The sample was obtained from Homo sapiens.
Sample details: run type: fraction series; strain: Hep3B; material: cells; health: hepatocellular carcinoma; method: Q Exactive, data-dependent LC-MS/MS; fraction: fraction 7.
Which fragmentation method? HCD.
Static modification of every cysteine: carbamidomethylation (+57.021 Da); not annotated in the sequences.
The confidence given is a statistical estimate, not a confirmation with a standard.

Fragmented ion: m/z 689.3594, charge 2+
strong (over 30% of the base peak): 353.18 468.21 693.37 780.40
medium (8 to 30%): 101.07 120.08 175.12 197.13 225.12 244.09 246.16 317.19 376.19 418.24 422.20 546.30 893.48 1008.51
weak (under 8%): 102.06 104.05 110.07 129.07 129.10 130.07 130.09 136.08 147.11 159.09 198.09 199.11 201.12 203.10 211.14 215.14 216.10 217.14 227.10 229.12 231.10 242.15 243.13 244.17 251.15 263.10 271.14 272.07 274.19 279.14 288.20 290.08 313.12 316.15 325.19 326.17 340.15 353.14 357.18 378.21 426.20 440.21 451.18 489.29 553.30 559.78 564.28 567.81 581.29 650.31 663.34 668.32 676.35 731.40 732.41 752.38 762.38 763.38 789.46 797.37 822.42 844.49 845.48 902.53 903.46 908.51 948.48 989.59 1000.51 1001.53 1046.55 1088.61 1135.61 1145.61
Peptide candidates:
1. QLQDLSFQTAAR 99%
Mods: none
Molecular formula: C59H96N18O20
Precursor mass error: -0.4 ppm
Source protein: UDP-glucose:glycoprotein glucosyltransferase 1 (UGGT1, Q9NYU2)
Taxon: Homo sapiens
Fragment annotation: y1 = 175.12 | y2 = 246.16 | y3 = 317.19 | y4 = 418.24 | y5 = 546.30 | y6 = 693.37 | y7 = 780.40 | y8 = 893.48 | y9 = 1008.51 | b2 = 242.15 | y6-NH3 = 676.35 | y7-H2O = 762.38 | y7-NH3 = 763.38 | y10-H2O^2 = 559.78 | b2-NH3 = 225.12 | b3-NH3 = 353.18 | b4-NH3 = 468.21 | b5-NH3 = 581.29 | b6-NH3 = 668.32 | a1 = 101.07 | int. LS = 201.12 | int. QD-CO = 216.10 | int. DL = 229.12 | int. QD = 244.09 | int. DLS = 316.15 | int. LQD = 357.18 | imm F = 120.08